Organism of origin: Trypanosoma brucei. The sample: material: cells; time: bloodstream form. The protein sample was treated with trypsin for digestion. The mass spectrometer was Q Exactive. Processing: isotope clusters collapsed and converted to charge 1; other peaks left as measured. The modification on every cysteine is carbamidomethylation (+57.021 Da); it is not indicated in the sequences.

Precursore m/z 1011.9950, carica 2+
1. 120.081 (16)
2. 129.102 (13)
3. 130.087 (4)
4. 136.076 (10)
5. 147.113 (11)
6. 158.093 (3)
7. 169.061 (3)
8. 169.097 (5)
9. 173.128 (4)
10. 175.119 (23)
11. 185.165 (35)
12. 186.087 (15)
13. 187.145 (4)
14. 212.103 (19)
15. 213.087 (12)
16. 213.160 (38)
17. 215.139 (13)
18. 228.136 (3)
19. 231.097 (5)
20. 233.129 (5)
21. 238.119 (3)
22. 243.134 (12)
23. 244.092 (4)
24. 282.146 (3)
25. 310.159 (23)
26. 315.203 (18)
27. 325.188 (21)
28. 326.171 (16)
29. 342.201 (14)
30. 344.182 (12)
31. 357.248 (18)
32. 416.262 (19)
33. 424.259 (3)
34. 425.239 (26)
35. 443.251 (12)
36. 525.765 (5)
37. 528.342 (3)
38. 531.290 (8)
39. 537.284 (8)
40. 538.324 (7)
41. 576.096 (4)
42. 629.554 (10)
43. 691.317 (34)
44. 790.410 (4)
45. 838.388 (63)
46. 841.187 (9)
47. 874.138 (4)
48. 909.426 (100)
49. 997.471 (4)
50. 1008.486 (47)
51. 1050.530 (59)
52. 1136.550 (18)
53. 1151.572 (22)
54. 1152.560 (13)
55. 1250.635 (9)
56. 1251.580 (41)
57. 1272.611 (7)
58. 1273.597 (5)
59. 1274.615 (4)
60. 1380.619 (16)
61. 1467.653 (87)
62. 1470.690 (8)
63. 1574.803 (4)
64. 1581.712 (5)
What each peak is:
120.081 Imm-F
158.093 y1-17
175.119 y1
185.165 a2
187.145 internal TL-28
213.087 internal ET-18
213.160 b2
215.139 internal TL
228.136 internal QV
231.097 internal ET
243.134 internal LE
244.092 internal DQ
326.171 internal LET-18
342.201 b3
344.182 internal LET
416.262 y3
425.239 b4-18
443.251 b4
531.290 y4
538.324 b5-18
691.317 y5
838.388 y6
909.426 y7
997.471 b9-18
1008.486 y8
1136.550 y9
1251.580 y10
1380.619 y11
1467.653 y12
Likeliest peptide: VLETLSEDQVAFCDQLR
How sure: 99%
Mods: only the fixed ones
Precursor error: +1.3 ppm
Intensity explained: 66%
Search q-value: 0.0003
Source protein: Radial spoke protein RSP9 (Tb08.12O16.380, Q57YF0)
Protein positions: 82-98
Species: Trypanosoma brucei
Precursor neutral mass: 2021.975 Da
Stretches of unproven order: V1-L2, Q15-L16